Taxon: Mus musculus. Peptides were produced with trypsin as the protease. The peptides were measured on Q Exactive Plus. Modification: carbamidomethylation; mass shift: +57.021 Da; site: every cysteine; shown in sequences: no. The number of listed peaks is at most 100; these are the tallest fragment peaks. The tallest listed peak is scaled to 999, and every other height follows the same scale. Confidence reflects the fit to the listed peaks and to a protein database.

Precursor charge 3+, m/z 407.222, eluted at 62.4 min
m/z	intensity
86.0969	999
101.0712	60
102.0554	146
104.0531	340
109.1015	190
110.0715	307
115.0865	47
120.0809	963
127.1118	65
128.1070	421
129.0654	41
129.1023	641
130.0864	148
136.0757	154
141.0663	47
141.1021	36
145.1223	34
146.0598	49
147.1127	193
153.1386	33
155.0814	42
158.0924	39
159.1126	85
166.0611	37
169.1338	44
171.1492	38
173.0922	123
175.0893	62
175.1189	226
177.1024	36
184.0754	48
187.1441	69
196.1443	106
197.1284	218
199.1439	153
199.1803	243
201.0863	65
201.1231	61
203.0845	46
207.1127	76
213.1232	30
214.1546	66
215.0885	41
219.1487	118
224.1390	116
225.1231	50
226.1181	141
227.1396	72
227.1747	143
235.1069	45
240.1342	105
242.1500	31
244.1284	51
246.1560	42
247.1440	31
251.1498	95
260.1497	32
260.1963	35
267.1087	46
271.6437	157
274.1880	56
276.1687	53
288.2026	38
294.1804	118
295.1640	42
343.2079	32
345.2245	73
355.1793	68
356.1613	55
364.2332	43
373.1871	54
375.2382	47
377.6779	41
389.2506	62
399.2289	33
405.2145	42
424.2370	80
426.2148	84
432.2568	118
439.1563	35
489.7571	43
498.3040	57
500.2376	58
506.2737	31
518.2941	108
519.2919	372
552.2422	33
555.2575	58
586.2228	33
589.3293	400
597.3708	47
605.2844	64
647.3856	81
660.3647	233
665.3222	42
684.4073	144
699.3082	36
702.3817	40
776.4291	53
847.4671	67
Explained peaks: 86.0969 = immonium L/I | 120.0809 = immonium F | 129.1023 = y1-H2O | 519.2919 = y4 | 104.0531 = immonium M | 147.1127 = y1 | 130.0864 = y1-NH3 | 102.0554 = immonium E | 294.1804 = y2 | 224.1390 = b2-H2O | 426.2148 = b4-H2O | 647.3856 = y5 | 424.2370 = y7^2 | 355.1793 = b3-H2O | 847.4671 = y7 | 214.1546 = a2 | 101.0712 = a1 | 555.2575 = b5-H2O | 356.1613 = b3-NH3 | 373.1871 = b3 | 276.1687 = y2-H2O | 776.4291 = y6 | 225.1231 = b2-NH3 | 489.7571 = y8^2 | 405.2145 = y3-NH3 | 260.1497 = y4^2 | 242.1500 = b2
Candidate: QLMAEKPQFK
Match probability: 0.99
Formula: C55H90N14O15S
Source protein: Spectrin beta chain, erythrocytic (Sptb, P15508)
Protein positions: 1330-1339
Species: Mus musculus
Residues the ladder does not order: Q1-L2, P7-Q8